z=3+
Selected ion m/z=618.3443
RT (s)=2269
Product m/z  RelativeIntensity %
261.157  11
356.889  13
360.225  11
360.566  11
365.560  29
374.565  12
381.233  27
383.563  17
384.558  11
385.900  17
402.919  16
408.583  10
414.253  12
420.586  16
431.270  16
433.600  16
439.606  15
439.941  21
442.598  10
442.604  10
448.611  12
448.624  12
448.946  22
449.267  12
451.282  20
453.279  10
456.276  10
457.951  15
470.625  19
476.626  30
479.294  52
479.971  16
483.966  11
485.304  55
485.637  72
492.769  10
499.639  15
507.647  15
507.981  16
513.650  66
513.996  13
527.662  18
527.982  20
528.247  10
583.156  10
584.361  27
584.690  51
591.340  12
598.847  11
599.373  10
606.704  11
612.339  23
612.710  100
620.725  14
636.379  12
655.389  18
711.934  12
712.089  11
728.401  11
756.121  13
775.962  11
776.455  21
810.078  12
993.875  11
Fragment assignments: 612.339 = precursor-H2O+++, 655.389 = y11++, 591.340 = y5, 711.934 = y12++, 775.962 = y13++, 728.401 = y6, 598.847 = y10++
Ranking:
  (ac)-MEQLLRAQLHTTTLR (0.90)
Mods: acetylation on the N-terminus
Formula: C79H137N25O24S
Precursor mass error: +6.6 ppm
Bonds covered: 6 of 14
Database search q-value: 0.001
Protein match: Fructosamine-3-kinase (Fn3k, Q9ER35)
Observed mass: 1852.011 Da

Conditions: Sample organism: Mus musculus. Sample conditions: material: kidney; extract: endogenous peptide extract. The spectra come from peptides that were not subjected to protease digestion. Acquired on timsTOF HT.